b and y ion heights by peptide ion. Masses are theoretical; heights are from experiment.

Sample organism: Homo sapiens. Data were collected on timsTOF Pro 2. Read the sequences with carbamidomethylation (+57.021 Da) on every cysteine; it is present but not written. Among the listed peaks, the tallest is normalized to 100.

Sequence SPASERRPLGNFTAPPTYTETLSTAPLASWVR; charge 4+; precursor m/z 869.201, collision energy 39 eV
274.187 22 y2
309.672 17 y5++
414.740 39 y7++
450.259 26 y8++
460.267 19 y3
526.286 15 b10++
547.299 26 y4
618.336 16 y5
628.305 5 b6
707.365 8 b13++
731.420 4 y6
742.884 17 b14++
784.406 8 b7
828.473 100 y7
881.459 16 b8
890.460 19 b17++
899.510 20 y8
971.992 31 b18++
995.518 8 y18++
1000.557 33 y9
1022.516 15 b19++
1031.036 19 y19++
1051.564 8 b10
1081.560 11 y20++
1087.037 8 b20++
1087.589 20 y10
1137.561 15 b21++
1194.103 4 b22++
1200.674 10 y11
1212.116 4 y22++
1301.721 22 y12
1323.661 8 b25++
1430.764 4 y13

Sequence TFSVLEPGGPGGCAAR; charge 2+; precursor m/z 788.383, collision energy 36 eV
336.155 33 b3
677.350 36 b6
688.320 39 y7
745.341 41 y8
899.415 100 y10
1028.458 21 y11
1141.542 8 y12
1327.642 19 y14

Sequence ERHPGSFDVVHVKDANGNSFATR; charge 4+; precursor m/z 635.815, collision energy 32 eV
286.151 76 b2
332.662 100 b6++
347.204 62 y3
406.196 52 b7++
423.210 50 b3
463.709 34 b8++
494.272 28 y4
513.244 45 b9++
562.778 48 b10++
577.284 11 b5
581.304 15 y5
631.307 50 b11++
664.316 25 b6
680.841 59 b12++
695.347 64 y6
744.889 57 b13++
752.369 74 y7
802.402 24 b14++
837.921 60 b15++
926.411 51 b8
1025.480 26 b9
1124.548 36 b10
1261.607 24 b11

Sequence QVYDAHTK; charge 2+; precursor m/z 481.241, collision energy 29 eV
248.160 100 y2
385.219 21 y3
456.257 49 y4
571.283 50 y5
734.347 90 y6
815.368 9 b7
833.415 12 y7

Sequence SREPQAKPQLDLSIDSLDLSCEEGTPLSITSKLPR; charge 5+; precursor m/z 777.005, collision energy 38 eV
244.140 39 b2
272.172 37 y2
373.183 10 b3
447.743 69 b8++
451.277 67 y8++
507.819 37 y9++
511.773 27 b9++
513.351 9 y4
556.345 58 y10++
568.315 33 b10++
598.294 22 b5
600.383 18 y5
606.869 44 y11++
625.828 31 b11++
635.380 81 y12++
669.331 100 b6
682.370 42 b12++
699.901 40 y13++
701.430 64 y6
725.886 24 b13++
764.422 19 y14++
782.428 35 b14++
797.426 50 b7
814.515 23 y7
839.942 26 b15++
844.438 27 y15++
883.458 40 b16++
887.954 30 y16++
901.547 37 y8
944.496 11 y17++
997.513 49 b18++
1002.009 10 y18++
1097.571 20 b20++
1111.683 25 y10
1212.731 9 y11
1250.649 35 b11
1269.753 10 y12
1373.694 24 y25++
1398.795 19 y13

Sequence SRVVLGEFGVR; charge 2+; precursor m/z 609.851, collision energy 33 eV
274.187 25 y2
331.209 24 y3
343.209 35 b3
442.277 40 b4
478.277 82 y4
555.361 24 b5
607.320 24 y5
612.383 47 b6
664.341 85 y6
741.425 56 b7
777.425 100 y7
876.494 23 y8
888.494 22 b8
945.515 10 b9
975.562 10 y9
1044.584 62 b10

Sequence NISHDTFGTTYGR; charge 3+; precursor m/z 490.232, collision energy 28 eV
232.140 54 y2
299.153 27 y5++
315.166 27 b3
395.204 100 y3
452.225 43 b4
496.251 78 y4
567.252 34 b5
577.765 19 y10++
597.299 48 y5
619.278 19 b11++
621.281 58 y11++
654.321 36 y6
668.300 39 b6
801.389 19 y7
872.390 30 b8
902.437 16 y8
1017.464 8 y9

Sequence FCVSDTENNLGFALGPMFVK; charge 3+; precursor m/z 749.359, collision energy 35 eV
505.281 56 y9++
621.343 56 y5
678.364 40 y6
791.448 42 y7
839.324 39 b7
862.486 39 y8
920.451 100 y17++
1009.554 35 y9
1066.575 16 y10
1067.410 16 b9
1179.659 37 y11
1237.515 35 b11

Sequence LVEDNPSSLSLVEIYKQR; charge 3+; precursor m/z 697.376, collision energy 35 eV
213.160 20 b2
303.178 80 y2
342.202 31 b3
418.735 72 y6++
431.272 80 y3
468.269 9 y7++
524.811 9 y8++
568.327 42 y9++
571.272 48 b5
594.336 66 y4
624.869 53 y10++
668.385 88 y11++
707.420 64 y5
711.901 85 y12++
760.428 100 y13++
817.449 38 y14++
836.462 37 y6
874.963 62 y15++
935.531 61 y7
939.484 44 y16++
989.018 46 y17++
1042.505 19 b10
1048.615 10 y8
1135.647 36 y9
1155.589 10 b11
1248.731 27 y10
1335.763 44 y11
1422.795 9 y12
1519.848 23 y13

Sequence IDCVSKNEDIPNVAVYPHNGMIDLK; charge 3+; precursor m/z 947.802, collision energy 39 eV
260.197 27 y2
389.149 38 b3
512.766 100 y9++
575.249 67 b5
587.774 78 b10++
594.298 94 y10++
643.832 29 y11++
679.350 27 y12++
693.322 74 b12++
703.344 27 b6
742.856 51 b13++
778.375 40 b14++
827.909 67 b15++
834.432 65 y15++
890.974 13 y16++
946.430 13 b8
948.488 96 y17++
1013.009 29 y18++
1024.524 50 y9
1026.496 28 b18++
1061.457 35 b9
1134.078 35 y20++
1174.541 28 b10
1177.549 27 b21++
1177.594 13 y21++
1187.588 13 y10
1234.091 28 b22++
1286.656 40 y11
1291.604 51 b23++
1307.144 35 y23++
1357.693 47 y12
1555.742 29 b14
1667.857 31 y15

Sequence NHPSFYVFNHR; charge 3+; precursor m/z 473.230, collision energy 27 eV
252.109 38 b2
312.178 42 y2
426.221 98 y3
573.289 45 y4
583.262 56 b5
672.358 80 y5
746.326 100 b6
835.421 69 y6
845.394 69 b7
1069.521 11 y8

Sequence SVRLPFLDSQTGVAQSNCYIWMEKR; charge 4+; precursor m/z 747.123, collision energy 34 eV
277.176 33 b5++
303.214 19 y2
343.209 33 b3
350.711 34 b6++
407.253 39 b7++
432.257 17 y3
456.293 39 b4
464.766 38 b8++
508.282 17 b9++
563.297 19 y4
572.311 22 b10++
593.281 20 y8++
622.835 24 b11++
650.302 42 y9++
693.818 60 y10++
700.414 100 b6
700.880 9 b13++
736.399 9 b14++
749.376 41 y5
757.848 20 y11++
793.366 39 y12++
813.498 22 b7
842.900 48 y13++
843.944 54 b16++
862.460 58 y6
871.411 56 y14++
921.935 56 y15++
928.525 80 b8
985.964 9 y16++
1015.557 20 b9
1025.524 98 y7
1086.994 19 y18++
1143.536 55 y19++
1143.616 20 b10
1185.554 39 y8
1277.615 31 b22++
1301.685 30 b12
1386.629 23 y10
1471.790 25 b14